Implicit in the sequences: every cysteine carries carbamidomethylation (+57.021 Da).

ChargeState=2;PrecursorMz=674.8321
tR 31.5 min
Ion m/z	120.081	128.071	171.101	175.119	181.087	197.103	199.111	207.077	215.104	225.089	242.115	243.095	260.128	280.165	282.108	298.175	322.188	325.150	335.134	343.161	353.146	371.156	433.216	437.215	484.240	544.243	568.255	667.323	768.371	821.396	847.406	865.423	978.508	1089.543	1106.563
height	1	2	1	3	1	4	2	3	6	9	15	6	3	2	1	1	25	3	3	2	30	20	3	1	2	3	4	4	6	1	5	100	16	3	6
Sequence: [+26.0157]-ESQLPTVMDFR (confidence 0.85)
Monoisotopic mass: 1347.6493 Da
Error: +0.3 ppm
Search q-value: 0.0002
Protein: Apolipoprotein B-100 (APOB, P04114)
Protein's organism: Homo sapiens
Measured neutral mass: 1347.650 Da
Order not shown by the fragments: E1-S2
Peak annotations: 120.08 [imm F]; 128.07 [a1]; 175.12 [y1]; 215.10 [a2]; 225.09 [b2-H2O]; 243.10 [b2]; 280.17 [PTV-H2O internal]; 298.18 [PTV internal]; 322.19 [y2]; 343.16 [a3]; 353.15 [b3-H2O]; 371.16 [b3]; 433.22 [y7++]; 437.22 [y3]; 484.24 [b4]; 544.24 [PTVMD internal]; 568.26 [y4]; 667.32 [y5]; 768.37 [y6]; 847.41 [y7-H2O]; 865.42 [y7]; 978.51 [y8]; 1089.54 [y9-NH3]; 1106.56 [y9]

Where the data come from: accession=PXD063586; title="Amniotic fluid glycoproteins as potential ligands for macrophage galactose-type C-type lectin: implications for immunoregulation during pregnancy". Sample from Homo sapiens. The sample: material: amniotic fluid. Protease for the digest: trypsin. Analysis was carried out on Orbitrap Exploris 480.